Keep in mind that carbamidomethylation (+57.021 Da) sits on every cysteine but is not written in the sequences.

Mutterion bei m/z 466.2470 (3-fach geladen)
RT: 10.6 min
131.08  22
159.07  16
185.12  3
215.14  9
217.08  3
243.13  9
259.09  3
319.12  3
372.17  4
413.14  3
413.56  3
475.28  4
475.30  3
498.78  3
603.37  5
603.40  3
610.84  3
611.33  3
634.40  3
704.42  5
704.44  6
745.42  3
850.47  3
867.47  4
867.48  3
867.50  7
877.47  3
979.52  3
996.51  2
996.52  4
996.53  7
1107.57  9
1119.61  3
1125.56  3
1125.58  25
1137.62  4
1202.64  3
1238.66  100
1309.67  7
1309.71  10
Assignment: SALEEYTKKLNT
Probability correct: 99%
Modifications: none | Monoisotopic mass: 1395.7246 Da | Mass error: -3.9 ppm | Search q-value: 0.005 | Precursor neutral mass: 1395.719 Da
Peak identities: y(4) at 475.28; y(5) at 603.37; y(6) at 704.42; y(7) at 867.50; y(8) at 996.53; y(8)(2+) at 498.78; y(9) at 1125.58; y(10) at 1238.66; y(10)(3+) at 413.56; y(11) at 1309.71; b(2) at 159.07; y(2)-NH3 at 217.08; y(7)-NH3 at 850.47; y(8)-NH3 at 979.52; y(9)-H2O at 1107.57; y(10)-H2O(2+) at 610.84; y(10)-NH3(2+) at 611.33; a(2) at 131.08; int LE-CO at 215.14; int LE at 243.13; int EE at 259.09

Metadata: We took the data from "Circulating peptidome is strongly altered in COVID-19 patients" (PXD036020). In terms of species, the sample is from Homo sapiens. The sample: material: citrate plasma; extract: peptides (anion exchange enrichment, C18 SPE); clinical group: SARS-CoV-2 negative control. No protease was added before measurement. These spectra were measured on Q Exactive Plus.